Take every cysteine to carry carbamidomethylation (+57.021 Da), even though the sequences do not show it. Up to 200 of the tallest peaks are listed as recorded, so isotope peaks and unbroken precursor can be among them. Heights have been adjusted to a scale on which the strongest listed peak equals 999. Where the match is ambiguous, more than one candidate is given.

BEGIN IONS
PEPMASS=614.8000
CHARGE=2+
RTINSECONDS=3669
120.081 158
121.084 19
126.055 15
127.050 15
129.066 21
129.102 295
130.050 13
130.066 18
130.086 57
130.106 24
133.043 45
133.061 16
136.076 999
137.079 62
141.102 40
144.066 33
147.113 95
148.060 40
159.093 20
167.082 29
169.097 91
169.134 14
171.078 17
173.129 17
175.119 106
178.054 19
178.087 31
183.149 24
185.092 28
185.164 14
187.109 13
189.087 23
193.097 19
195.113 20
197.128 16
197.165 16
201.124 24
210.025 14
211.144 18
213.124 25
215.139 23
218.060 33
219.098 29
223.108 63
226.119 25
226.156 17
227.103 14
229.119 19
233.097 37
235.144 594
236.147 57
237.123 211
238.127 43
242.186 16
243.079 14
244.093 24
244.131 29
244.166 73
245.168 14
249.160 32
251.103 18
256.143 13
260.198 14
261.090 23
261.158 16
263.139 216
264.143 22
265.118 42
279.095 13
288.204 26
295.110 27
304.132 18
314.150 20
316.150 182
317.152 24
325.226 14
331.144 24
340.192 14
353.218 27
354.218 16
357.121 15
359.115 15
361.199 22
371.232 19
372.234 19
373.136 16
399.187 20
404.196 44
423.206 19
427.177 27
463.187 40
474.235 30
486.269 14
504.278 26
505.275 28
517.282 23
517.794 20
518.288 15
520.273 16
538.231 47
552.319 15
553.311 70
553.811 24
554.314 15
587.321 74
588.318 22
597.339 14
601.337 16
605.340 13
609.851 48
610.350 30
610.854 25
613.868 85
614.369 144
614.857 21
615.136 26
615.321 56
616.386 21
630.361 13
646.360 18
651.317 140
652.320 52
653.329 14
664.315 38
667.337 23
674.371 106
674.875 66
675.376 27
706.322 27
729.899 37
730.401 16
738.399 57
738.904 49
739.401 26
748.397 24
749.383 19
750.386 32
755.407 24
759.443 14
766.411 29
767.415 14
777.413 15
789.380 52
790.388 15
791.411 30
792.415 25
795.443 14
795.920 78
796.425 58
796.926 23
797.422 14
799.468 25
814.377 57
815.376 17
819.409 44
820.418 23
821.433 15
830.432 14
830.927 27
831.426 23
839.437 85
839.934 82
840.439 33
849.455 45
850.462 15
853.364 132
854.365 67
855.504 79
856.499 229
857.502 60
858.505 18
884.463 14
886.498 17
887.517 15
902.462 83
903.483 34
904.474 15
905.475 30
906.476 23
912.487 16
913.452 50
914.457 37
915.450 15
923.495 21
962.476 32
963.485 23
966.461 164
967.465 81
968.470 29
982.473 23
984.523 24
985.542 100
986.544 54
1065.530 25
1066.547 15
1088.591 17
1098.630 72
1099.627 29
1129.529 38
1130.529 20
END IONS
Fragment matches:
  136.076 immonium Y
  235.144 a2
  263.139 b2
  316.150 y3
  966.461 y8
  120.081 immonium F
  853.364 y7
  169.097 int(PA)
  902.462 y8-CH4SO
  967.465 y8 13C
  854.365 y7 13C
  137.079 immonium Y 13C
  236.147 a2 13C
  789.380 y7-CH4SO
  913.452 b7
  538.231 int(DKFM(+15.99))
  849.455 b7-CH4SO
  141.102 int(PA-CO)
  463.187 y4
  148.060 y1
  1129.529 y9
  914.457 b7 13C
  219.098 y2
  766.411 b6
  968.470 y8 13C2
  244.131 int(DK)
  295.110 int(FM(+15.99))
  1065.530 y9-CH4SO
  317.152 y3 13C
  201.124 int(LD-CO)
  748.397 b6-H2O
  264.143 b2 13C
  1130.529 y9 13C
  399.187 y4-CH4SO
  121.084 immonium F 13C
  229.119 int(LD)
  749.383 b6-NH3
  423.206 int(KFM(+15.99))
  520.273 int(YLDK)
  601.337 b5-H2O
  850.462 b7-CH4SO 13C
  790.388 y7-CH4SO 13C
  767.415 b6 13C
  130.050 y1-H2O
Plausible peptides:
* VYLDKFM(+15.99)PAE	99%
Formula: C57H85N11O17S | Calculated mass: 1227.5846 Da | Explained intensity: 40% | Source protein: Apolipoprotein A-II (apoa2, A0A8C4DAE6) | Residues: 134-143 | Protein's organism: Dicentrarchus labrax | Stretches of unproven order: D4-F6

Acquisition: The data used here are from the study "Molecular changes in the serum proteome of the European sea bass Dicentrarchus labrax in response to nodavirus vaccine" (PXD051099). The origin of the sample is Dicentrarchus labrax. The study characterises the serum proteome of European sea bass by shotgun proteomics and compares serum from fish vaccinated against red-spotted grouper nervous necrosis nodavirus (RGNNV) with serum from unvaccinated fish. The sample: material: blood serum. Enzyme used for proteolysis: trypsin. The instrument was Orbitrap Exploris 480.